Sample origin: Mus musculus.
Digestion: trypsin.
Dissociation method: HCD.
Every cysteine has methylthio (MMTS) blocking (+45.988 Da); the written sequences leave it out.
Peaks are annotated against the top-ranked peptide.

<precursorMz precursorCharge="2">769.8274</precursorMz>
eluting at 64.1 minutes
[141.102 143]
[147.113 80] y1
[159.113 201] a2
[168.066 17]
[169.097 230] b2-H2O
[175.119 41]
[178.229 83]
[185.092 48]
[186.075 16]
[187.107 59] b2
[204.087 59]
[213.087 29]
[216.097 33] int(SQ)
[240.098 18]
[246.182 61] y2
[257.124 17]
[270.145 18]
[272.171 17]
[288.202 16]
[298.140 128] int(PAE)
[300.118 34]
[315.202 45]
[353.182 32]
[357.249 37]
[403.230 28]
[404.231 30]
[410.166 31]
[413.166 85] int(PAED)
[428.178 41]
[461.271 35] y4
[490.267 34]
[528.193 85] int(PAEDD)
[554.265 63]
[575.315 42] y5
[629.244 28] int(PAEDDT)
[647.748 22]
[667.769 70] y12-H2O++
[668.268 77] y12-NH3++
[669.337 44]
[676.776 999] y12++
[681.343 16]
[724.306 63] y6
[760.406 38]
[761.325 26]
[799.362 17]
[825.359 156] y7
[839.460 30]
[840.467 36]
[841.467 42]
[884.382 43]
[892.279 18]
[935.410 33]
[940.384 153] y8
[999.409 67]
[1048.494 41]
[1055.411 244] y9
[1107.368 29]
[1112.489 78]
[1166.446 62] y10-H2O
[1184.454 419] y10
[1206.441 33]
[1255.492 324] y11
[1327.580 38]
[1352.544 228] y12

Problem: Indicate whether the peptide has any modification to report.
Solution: No modification to report.

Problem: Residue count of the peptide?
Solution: Length: 14 residues.

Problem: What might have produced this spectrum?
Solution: SVPAEDDTCNSQVK
Probability: 99%
Alternative assignments: none found

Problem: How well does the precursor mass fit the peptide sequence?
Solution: The m/z calculates to 769.8267, so the error is +0.9 ppm.